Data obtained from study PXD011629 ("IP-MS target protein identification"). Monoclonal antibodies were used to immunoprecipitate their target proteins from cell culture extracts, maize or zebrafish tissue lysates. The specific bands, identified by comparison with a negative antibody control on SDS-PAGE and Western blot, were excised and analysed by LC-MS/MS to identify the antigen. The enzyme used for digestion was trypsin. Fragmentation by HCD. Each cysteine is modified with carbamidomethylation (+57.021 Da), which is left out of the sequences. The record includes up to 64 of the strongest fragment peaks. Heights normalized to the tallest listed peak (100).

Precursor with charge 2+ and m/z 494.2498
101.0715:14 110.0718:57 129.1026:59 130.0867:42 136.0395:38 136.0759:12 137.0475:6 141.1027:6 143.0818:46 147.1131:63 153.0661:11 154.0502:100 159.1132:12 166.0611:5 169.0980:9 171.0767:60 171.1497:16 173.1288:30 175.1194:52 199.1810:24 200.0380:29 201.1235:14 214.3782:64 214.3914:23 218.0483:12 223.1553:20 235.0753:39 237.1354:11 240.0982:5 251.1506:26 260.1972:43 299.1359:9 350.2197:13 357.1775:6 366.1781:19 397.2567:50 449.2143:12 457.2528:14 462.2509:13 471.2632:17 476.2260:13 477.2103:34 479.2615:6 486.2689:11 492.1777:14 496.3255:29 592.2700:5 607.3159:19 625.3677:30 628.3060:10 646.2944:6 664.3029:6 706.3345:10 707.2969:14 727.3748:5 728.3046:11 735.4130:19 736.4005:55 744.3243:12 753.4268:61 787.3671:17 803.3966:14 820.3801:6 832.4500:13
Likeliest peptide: SM[+15.9949]QEVHIK - 99%
Modified residues: oxidation on M2
Chemical formula: C41H70N12O14S
Explained intensity: 47%
Backbone bonds with an ion: 6 of 7
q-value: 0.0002
From protein: Zinc finger CCCH domain-containing protein 11A (ZC3H11A, O75152)
Location: 465-472
Taxon: Homo sapiens
Precursor neutral mass: 986.485 Da
Ions assigned:
- imm(Q), 101.0715
- imm(H), 110.0718
- y1-H2O, 129.1026
- y1-NH3, 130.0867
- y1, 147.1131
- b2-CH4SO, 171.0767
- b2, 235.0753
- y2, 260.1972
- b3-CH4SO, 299.1359
- internal-VHI, 350.2197
- internal-QEV, 357.1775
- internal-EVH, 366.1781
- y3, 397.2567
- p-CH4SO^2, 462.2509
- internal-EVHI, 479.2615
- b4, 492.1777
- y4, 496.3255
- y5, 625.3677
- b6-CH4SO, 664.3029
- b6, 728.3046
- y6-H2O, 735.4130
- y6-NH3, 736.4005
- y6, 753.4268